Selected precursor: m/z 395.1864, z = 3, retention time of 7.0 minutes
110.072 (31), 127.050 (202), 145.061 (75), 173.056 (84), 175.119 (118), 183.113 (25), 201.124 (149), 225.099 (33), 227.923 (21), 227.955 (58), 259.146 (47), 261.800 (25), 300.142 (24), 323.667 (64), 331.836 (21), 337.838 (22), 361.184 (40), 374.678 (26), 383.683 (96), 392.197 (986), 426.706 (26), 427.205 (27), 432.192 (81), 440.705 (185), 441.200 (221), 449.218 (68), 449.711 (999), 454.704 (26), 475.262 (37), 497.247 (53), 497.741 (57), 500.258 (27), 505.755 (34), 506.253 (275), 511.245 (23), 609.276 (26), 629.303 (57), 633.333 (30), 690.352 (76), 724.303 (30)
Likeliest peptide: GDIN(deam)HERGER
Match probability: 99%
Modified residues: deamidation on N4; Formula: C46H74N18O19; Intensity explained: 73%; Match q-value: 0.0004; Protein match: Sodium/potassium-transporting ATPase subunit beta-1 (Atp1b1, P14094); Protein's organism: Mus musculus
Ions assigned: 110.072 (imm H); 145.061 (a2); 173.056 (b2); 175.119 (y1); 259.146 (y4(2+)); 300.142 (y7(3+)); 323.667 (y5(2+)); 337.838 (y8(3+)); 361.184 (y3); 383.683 (y6-NH3(2+)); 392.197 (y6(2+)); 441.200 (y7-NH3(2+)); 449.711 (y7(2+)); 497.247 (y8-H2O(2+)); 497.741 (y8-NH3(2+)); 500.258 (y4-NH3); 506.253 (y8(2+)); 629.303 (y5-NH3)

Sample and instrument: Organisms in this study: Mus musculus and Heterocephalus glaber. Sample details: extract: in-gel tryptic digest. The proteins had been digested by trypsin. Spectra were recorded on Orbitrap Exploris 480 using HCD fragmentation.